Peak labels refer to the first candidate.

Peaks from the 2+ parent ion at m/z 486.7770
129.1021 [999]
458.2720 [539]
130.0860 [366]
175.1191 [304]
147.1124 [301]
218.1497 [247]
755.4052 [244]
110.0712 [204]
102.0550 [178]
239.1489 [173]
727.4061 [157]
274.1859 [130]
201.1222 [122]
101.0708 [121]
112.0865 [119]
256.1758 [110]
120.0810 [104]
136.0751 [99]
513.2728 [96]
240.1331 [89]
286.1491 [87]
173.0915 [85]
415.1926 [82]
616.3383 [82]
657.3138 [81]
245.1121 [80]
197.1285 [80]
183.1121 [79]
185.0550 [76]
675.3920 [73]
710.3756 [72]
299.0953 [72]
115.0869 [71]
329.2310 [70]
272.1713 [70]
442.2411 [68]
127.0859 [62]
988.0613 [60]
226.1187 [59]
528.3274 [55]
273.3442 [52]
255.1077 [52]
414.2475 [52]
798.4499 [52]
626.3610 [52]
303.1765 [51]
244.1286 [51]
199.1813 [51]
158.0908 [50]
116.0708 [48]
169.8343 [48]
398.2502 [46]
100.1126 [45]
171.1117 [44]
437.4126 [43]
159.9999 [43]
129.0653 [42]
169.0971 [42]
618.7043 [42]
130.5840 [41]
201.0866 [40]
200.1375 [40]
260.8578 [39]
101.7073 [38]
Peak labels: 147.1124 = y1; 218.1497 = y2; 398.2502 = b3; 513.2728 = b4; 626.3610 = b5; 755.4052 = b6; 129.1021 = y1-H2O; 130.0860 = y1-NH3; 200.1375 = y2-H2O; 201.1222 = y2-NH3; 101.0708 = a1; 727.4061 = a6; 102.0550 = Imm-E; 112.0865 = Imm-R-NH3
What it could be: {"QLRDLEAK": "highly likely, 95%"}
Mods: none
Error: -0.6 ppm
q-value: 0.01

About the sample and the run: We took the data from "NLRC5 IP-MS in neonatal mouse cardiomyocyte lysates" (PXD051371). Source species: Mus musculus. Peptides were produced with trypsin as the protease. How were the spectra acquired? On Q Exactive HF, using HCD.